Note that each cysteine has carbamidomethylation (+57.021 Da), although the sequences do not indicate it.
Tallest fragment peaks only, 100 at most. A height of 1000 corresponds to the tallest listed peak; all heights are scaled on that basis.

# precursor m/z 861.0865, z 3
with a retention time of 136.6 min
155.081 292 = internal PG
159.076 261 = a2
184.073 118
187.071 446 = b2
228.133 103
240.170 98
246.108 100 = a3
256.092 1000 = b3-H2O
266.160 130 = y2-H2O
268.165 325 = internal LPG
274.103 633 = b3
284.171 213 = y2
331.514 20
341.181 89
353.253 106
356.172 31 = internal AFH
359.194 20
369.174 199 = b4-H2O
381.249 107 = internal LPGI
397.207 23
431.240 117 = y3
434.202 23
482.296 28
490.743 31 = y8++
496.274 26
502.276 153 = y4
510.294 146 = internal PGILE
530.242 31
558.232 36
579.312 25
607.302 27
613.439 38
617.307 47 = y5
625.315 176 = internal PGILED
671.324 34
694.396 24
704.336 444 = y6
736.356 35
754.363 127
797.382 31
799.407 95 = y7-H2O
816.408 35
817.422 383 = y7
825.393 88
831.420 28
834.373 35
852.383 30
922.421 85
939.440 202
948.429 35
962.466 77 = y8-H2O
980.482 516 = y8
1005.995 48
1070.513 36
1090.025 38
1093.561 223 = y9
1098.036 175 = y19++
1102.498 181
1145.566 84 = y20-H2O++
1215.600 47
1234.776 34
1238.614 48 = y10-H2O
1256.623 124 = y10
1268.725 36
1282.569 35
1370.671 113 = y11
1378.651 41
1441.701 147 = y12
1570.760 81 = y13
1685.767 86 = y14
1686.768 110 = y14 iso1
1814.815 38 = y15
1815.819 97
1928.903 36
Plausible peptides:
* DASLPGILEDEANYLYISDAFHK (99%)
Modifications: none | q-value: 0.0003 | Neutral mass: 2580.238 Da

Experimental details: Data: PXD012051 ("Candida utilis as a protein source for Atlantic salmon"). The analysed material came from Salmo salar. Sample details: material: blood plasma. For digestion, trypsin was used. Instrument: Q Exactive.